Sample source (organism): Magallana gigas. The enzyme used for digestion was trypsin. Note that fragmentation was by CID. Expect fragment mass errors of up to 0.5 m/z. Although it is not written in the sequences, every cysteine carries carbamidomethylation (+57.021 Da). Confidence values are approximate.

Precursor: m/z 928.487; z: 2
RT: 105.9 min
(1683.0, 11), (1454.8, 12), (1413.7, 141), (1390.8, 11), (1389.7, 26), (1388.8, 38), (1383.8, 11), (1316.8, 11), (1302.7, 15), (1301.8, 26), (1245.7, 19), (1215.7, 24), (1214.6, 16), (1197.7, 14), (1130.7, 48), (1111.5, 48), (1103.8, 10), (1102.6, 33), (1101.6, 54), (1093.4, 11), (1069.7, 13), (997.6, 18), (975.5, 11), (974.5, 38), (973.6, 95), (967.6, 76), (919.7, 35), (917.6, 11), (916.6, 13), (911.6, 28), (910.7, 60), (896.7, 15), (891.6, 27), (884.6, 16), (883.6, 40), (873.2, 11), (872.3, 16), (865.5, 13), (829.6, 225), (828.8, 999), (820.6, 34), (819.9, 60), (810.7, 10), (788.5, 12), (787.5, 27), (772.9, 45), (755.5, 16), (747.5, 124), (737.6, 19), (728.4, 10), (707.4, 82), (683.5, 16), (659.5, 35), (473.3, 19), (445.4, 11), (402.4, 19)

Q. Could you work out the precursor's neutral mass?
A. Subtract 1.00728 from the m/z and multiply the result by 2: 1854.959 Da.

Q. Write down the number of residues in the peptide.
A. 17 amino acid residues.

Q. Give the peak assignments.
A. y4 = 473.3; y5 +W = 659.5; y6 +Q = 787.5; y8 +GE = 973.6; y9 +Q = 1101.6; y11 +SL = 1301.8; y12 +S = 1388.8; y15^2 +PGL = 828.8; b8 = 755.5; b9 +Q = 883.6; b11 +GE = 1069.7; b13 +QW = 1383.8; b14 +A = 1454.8; prec-H2O^2 = 919.7; y6 M+1 = 788.5; b9 M+1 = 884.6; y8 M+1 = 974.5; y9 M+1 = 1102.6; y11 M+1 = 1302.7; y12 M+1 = 1389.7

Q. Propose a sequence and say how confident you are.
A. LSPGLSSLQGEQWANLR
Chance of being right: 0.99
Other possibilities: none in contention

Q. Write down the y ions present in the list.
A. y4, y5, y6, y8, y9, y11, y12 and y15.